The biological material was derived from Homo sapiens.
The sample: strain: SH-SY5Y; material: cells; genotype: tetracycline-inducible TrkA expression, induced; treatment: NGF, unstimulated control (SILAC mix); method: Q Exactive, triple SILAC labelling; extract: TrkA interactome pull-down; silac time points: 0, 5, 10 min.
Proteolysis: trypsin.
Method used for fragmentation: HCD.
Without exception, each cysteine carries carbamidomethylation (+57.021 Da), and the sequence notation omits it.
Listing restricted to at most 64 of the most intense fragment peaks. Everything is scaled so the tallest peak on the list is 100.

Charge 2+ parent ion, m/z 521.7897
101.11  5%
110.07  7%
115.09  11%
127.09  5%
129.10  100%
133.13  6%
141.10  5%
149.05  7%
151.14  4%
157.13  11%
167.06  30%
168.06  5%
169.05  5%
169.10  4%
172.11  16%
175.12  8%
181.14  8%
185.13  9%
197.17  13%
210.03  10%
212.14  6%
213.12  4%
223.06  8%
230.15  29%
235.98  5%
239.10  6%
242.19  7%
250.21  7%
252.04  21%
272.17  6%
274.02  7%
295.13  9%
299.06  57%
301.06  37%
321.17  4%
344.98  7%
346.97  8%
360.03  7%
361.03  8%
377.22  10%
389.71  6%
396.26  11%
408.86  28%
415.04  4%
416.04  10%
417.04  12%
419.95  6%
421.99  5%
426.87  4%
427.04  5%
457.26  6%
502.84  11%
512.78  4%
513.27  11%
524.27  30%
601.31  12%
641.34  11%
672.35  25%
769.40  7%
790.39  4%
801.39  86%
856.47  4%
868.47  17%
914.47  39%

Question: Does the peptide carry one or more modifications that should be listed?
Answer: No reportable modification.

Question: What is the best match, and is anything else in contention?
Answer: KIEATNNPR
Certainty: 99%
Runners-up: -

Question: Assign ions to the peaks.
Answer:
y7	801.39
y8	914.47
y6	672.35
y5	601.31
p-NH3^2	513.27
y1	175.12
b2	242.19
y2	272.17
a1	101.11
p-H2O^2	512.78
b4-NH3^2	213.12